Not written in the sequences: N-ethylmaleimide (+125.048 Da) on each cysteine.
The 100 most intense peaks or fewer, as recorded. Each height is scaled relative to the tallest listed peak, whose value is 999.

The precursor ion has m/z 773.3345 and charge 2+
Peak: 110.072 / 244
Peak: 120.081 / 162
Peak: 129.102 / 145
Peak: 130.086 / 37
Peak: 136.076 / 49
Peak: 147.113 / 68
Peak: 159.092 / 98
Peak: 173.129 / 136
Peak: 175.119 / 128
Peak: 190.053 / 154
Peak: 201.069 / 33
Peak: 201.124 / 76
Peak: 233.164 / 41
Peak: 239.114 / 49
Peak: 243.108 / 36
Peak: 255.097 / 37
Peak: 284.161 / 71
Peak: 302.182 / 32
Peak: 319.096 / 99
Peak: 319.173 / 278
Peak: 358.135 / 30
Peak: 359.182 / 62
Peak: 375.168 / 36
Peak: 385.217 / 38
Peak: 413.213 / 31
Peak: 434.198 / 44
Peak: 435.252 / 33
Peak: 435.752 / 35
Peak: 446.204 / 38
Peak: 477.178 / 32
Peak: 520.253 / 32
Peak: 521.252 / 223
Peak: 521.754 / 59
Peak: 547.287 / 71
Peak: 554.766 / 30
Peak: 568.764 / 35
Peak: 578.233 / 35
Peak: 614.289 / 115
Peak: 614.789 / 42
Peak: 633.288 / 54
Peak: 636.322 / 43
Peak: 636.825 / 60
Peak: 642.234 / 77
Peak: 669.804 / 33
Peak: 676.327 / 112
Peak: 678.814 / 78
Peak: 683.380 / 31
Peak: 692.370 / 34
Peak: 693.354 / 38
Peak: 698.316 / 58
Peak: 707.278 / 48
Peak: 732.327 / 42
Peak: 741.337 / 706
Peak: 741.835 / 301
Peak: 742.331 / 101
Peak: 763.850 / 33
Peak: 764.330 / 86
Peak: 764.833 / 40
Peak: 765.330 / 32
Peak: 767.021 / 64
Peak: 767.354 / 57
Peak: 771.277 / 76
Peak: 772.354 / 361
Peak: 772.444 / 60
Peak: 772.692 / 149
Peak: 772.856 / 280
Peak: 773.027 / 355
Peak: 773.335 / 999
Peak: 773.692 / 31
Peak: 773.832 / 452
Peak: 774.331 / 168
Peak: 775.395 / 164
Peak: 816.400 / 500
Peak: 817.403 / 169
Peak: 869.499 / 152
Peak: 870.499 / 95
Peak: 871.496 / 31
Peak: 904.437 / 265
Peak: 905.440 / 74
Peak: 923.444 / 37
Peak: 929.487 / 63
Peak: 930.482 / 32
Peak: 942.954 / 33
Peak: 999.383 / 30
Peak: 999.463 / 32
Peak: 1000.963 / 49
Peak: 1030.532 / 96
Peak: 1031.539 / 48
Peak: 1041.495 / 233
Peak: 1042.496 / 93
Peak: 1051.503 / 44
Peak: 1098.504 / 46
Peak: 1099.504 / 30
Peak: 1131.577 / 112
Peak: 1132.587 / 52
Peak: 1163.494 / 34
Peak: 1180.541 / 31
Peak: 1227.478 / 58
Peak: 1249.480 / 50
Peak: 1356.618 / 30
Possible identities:
#1 [+42.0106]-M[+15.9949]EWHEVELDGSR, probability 99%
Formula: C65H96N18O24S
Calculated monoisotopic mass: 1544.6566 Da
Matched intensity: 55%
Species: Drosophila melanogaster
Explained peaks:
110.072	H immonium
159.092	W immonium
175.119	y1
190.053	b1
255.097	b2-CH4SO
319.096	b2
319.173	y3
434.198	y4
477.178	a3
521.252	y9++
521.754	y9++ M+1
547.287	y5
578.233	b4-CH4SO
614.289	y10++
614.789	y10++ M+1
642.234	b4
669.804	y11-H2O++
676.327	y6
678.814	y11++
707.278	b5-CH4SO
741.337	precursor-CH4SO++
741.835	precursor-CH4SO++ M+1
742.331	precursor-CH4SO++ M+2
764.330	precursor-H2O++
764.833	precursor-H2O++ M+1
765.330	precursor-H2O++ M+2
771.277	b5
773.335	precursor++
773.832	precursor++ M+1
774.331	precursor++ M+2
775.395	y7
904.437	y8
905.440	y8 M+1
999.383	b7
1041.495	y9
1042.496	y9 M+1
1163.494	b9-CH4SO
1356.618	y11

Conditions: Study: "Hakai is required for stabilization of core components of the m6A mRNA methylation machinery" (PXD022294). Source species: Drosophila melanogaster. Sample conditions: strain: S2R+; material: cells; genotype: control knockdown (lacZ dsRNA). Enzyme used for proteolysis: trypsin. Fragmentation by HCD; spectra measured on Q Exactive Plus.